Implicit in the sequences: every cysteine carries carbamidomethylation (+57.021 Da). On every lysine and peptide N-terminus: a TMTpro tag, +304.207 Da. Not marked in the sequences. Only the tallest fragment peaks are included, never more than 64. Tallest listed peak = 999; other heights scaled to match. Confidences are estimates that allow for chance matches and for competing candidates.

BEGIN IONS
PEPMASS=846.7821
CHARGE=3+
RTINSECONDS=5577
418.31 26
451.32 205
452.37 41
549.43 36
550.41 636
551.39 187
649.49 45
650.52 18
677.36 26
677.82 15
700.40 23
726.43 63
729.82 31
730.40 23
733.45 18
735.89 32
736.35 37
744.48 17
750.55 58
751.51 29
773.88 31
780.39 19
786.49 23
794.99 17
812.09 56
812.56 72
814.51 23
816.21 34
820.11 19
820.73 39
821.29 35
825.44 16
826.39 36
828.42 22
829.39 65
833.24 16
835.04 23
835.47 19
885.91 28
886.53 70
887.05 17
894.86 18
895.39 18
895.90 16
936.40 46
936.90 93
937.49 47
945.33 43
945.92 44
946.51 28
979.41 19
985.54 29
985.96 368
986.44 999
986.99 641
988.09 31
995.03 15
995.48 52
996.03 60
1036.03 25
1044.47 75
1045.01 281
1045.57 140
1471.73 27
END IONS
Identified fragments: y1 451.32, y2 550.41, y3 649.49, y4 750.55, y16²⁺ 986.99, b1 418.31, b11²⁺ 735.89, b17²⁺ 1045.01, b10-H2O²⁺ 677.36, b16-H2O²⁺ 986.44, b15-H2O²⁺ or b15-NH3²⁺ 936.90, y1+i 452.37, y2+i 551.39, y3+i 650.52, y4+i 751.51
Candidate: LFFDGPDGSMVCSATVVK, very likely
Formula: C101[13C]14H182N22[15N]4O33S2 | Monoisotopic mass: 2537.3155 Da | Precursor error: +3.5 ppm | Matched intensity: 62% | Backbone bonds with an ion: 7 of 17 | Species: Streptomyces formicae | Measured neutral mass: 2537.324 Da

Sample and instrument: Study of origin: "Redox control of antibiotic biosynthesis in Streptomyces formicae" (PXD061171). The sample comes from Streptomyces formicae. Sample conditions: material: whole-cell biomass; medium: SFM agar; time: 5 days growth. The digesting enzyme was trypsin. MS2 spectra: CID, acquired on Orbitrap Eclipse. MS2 resolution: low (0.5 m/z tolerance).